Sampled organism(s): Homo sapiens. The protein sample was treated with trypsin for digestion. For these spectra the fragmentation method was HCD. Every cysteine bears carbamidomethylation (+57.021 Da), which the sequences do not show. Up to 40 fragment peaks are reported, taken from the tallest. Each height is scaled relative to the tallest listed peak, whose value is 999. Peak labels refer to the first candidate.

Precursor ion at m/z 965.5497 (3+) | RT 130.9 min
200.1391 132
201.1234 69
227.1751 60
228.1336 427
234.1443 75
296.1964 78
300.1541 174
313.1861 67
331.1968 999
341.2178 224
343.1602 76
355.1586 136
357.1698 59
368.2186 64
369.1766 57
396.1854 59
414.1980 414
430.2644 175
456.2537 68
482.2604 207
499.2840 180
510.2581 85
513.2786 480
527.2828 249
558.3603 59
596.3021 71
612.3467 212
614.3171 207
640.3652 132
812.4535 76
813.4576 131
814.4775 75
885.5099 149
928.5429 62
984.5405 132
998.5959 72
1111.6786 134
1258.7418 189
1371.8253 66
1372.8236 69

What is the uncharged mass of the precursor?
First m/z − 1.00728, then × 3: 2893.627 Da.

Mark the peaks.
234.1443 y2 +SK | 331.1968 y3 +P | 430.2644 y4 +V | 558.3603 y5 +K | 814.4775 y7 +QQ | 885.5099 y8 +A | 998.5959 y9 +L | 1111.6786 y10 +L | 1258.7418 y11 +F | 1371.8253 y12 +L | 300.1541 b3 +ADL | 414.1980 b4 +N | 527.2828 b5 +I | 640.3652 b6 +I | 313.1861 y3-H2O | 396.1854 b4-H2O | 510.2581 b5-NH3 | 499.2840 a5 | 200.1391 LN-CO internal | 201.1234 LS internal | 227.1751 II internal | 228.1336 LN internal | 341.2178 LNI internal | 343.1602 DLN internal | 355.1586 PEQ internal | 456.2537 AQQK internal | 1372.8236 y12 13C

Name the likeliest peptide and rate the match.
ADLNIILSSPEQLELFLLAQQKVPSK
Assignment confidence: 99%

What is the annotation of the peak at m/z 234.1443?
The identity of the m/z 234.1443 peak is y2: the last 2 residues (SK), charge 1+.

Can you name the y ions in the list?
y2, y3, y4, y5, y7, y8, y9, y10, y11 and y12.

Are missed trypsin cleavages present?
1: after K22.